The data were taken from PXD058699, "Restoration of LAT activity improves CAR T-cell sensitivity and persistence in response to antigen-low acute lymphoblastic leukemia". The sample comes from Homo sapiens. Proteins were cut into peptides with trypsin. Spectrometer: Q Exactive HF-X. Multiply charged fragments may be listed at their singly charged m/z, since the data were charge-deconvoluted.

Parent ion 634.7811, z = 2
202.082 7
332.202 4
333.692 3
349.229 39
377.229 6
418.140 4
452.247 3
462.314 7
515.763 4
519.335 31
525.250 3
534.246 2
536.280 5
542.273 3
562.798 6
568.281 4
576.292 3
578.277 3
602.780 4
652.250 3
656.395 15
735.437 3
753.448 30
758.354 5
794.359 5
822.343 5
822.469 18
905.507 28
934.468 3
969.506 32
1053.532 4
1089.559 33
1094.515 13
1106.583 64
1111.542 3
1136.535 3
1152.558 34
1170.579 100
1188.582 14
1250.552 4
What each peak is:
ion	m/z
y3	349.229
y4	462.314
y5	519.335
y6	656.395
y7	753.448
y7++	377.229
y9++	534.246
b2	202.082
y3-NH3	332.202
y8-H3PO4	822.469
y9-H3PO4	969.506
y10-H3PO4++	542.273
b4-H3PO4	418.140
b6-H3PO4	652.250
precursor-CH4SO++	602.780
What it could be: {"SNM(+15.99)S(+79.97)PHGLPAR(+6.02)": "near certain, 99%"}
Mass error: +0.0 ppm
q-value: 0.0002
Observed mass: 1267.548 Da
Order not fixed by the main ion series: S1-N2, M3-S4, P9-R11